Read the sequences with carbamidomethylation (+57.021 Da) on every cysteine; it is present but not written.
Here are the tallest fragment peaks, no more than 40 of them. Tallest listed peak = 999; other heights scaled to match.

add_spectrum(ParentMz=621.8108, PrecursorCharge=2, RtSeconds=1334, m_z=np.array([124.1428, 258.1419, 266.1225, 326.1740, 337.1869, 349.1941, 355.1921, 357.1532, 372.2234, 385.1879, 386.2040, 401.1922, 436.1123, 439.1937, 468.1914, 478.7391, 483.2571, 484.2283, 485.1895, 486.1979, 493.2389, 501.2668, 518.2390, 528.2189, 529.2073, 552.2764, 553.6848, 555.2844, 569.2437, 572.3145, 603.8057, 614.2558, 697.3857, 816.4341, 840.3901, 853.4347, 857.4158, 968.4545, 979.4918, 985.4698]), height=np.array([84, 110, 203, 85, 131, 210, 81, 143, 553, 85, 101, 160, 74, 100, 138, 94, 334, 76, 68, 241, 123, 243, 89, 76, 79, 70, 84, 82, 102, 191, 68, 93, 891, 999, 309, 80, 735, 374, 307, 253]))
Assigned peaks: 258.1419 [b_3], 349.1941 [y_6^2], 355.1921 [y_3-17], 372.2234 [y_3], 386.2040 [b_4], 483.2571 [y_4-18], 484.2283 [y_8-18^2], 486.1979 [internal CPVE], 493.2389 [y_8^2], 501.2668 [y_4], 528.2189 [b_5-18], 529.2073 [b_5-17], 697.3857 [y_6], 840.3901 [y_7-17], 857.4158 [y_7], 968.4545 [b_9], 985.4698 [y_8]
Proposed peptide: SGIQCPVEPQK [0.99]
Modifications: only the fixed ones | Formula: C52H87N15O18S | Calculated monoisotopic mass: 1241.6074 Da | Precursor error: -0.3 ppm | Bond coverage: 6 of 10 | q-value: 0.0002 | Observed mass: 1241.607 Da
Probable co-eluting peptide: AGHYPFPATQR [z=2] - 266.1225 [b_3], 572.3145 [y_5], 816.4341 [y_7], 979.4918 [y_8]

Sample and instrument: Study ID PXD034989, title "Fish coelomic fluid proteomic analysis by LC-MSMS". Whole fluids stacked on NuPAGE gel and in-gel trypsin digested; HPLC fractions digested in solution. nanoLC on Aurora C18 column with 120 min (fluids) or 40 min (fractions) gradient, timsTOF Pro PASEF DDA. The digesting enzyme was trypsin. MS/MS acquired on timsTOF Pro.